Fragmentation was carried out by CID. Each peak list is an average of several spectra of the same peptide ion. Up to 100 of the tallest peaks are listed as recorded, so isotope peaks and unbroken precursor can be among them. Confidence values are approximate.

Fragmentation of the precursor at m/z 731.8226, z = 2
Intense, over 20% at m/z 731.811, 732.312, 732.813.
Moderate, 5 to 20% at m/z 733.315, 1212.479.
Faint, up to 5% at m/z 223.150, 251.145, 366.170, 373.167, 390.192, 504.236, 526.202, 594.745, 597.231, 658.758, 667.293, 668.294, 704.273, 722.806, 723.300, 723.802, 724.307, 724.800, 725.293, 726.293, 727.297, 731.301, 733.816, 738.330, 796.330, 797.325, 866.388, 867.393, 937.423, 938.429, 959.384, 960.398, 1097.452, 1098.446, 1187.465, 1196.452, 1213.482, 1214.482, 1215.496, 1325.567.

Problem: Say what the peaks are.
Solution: y3 +NEK (390.192), y4 +N (504.236), y5 +Y (667.293), y6 +A (738.330), y7 +Q (866.388), y8 +A (937.423), y9 +C[+57.0215] (1097.452), y10 +D (1212.479), y11 +I (1325.567), b2 +HI (251.145), b3 +D (366.170), b4 +C[+57.0215] (526.202), b5 +A (597.231), b6 +Q (725.293), b7 +A (796.330), b8 +Y (959.384), b10 +NN (1187.465), b11^2 +E (658.758), y3-NH3 (373.167), a2 (223.150), parent-H2O^2 (722.806), parent-NH3^2 (723.300), parent^2 (731.811), y5 isotope (668.294), parent-NH3^2 isotope (723.802), parent-NH3^2 2nd isotope (724.307), parent-NH3^2 3rd isotope (724.800), b6 isotope (726.293), b6 2nd isotope (727.297), parent^2 isotope (732.312), parent^2 2nd isotope (732.813), parent^2 3rd isotope (733.315), b7 isotope (797.325), y7 isotope (867.393), y8 isotope (938.429), b8 isotope (960.398), y9 isotope (1098.446), y10 isotope (1213.482), y10 2nd isotope (1214.482), y10 3rd isotope (1215.496)

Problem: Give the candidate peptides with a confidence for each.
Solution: HIDC[+57.0215]AQAYNNEK
Reliability: 99%

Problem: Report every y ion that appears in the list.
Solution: y3, y4, y5, y6, y7, y8, y9, y10 and y11.

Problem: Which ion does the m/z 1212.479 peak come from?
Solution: At m/z 1212.479: y10, corresponding to the last 10 residues (DCAQAYNNEK), charge 1+.

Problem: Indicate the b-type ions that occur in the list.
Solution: b2, b3, b4, b5, b6, b7, b8, b10 and b11.